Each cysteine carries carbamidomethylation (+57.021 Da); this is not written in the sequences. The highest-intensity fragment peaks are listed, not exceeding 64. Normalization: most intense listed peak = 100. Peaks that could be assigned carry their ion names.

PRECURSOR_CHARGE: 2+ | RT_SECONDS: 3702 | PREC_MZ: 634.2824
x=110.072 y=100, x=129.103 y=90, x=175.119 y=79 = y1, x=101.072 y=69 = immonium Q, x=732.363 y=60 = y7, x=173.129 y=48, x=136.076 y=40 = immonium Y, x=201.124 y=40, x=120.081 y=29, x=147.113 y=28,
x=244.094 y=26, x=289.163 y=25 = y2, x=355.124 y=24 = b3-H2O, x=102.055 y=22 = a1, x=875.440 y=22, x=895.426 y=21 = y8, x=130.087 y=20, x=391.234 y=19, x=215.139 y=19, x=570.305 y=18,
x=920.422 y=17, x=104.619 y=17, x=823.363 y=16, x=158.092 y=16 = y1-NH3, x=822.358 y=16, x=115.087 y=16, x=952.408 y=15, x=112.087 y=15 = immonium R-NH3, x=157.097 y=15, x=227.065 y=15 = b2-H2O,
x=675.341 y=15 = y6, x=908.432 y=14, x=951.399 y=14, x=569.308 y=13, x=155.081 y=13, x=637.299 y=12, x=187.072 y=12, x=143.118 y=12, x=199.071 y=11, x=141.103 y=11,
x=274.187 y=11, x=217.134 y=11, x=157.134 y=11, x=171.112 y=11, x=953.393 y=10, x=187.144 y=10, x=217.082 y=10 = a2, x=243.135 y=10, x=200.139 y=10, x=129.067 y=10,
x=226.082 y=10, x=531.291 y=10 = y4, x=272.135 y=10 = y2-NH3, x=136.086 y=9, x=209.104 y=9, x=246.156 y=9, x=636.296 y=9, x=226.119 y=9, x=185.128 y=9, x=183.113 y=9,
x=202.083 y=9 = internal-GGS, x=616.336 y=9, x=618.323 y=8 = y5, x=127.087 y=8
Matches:
  EDQYGGSLENR - 99%
PTMs: none
Formula: C51H78N16O22
Calculated monoisotopic mass: 1266.5477 Da
Precursor mass error: +2.0 ppm
Intensity explained: 34%
Backbone bonds with an ion: 7 of 10

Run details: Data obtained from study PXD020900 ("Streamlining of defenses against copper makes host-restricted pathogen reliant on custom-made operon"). organism=Bordetella bronchiseptica. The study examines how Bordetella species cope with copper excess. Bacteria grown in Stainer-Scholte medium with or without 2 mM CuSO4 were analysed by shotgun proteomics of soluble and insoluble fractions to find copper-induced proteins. Recorded for this sample: material: cells; medium: Stainer-Scholte medium. The peptides result from digestion with trypsin. Data acquired on Q Exactive.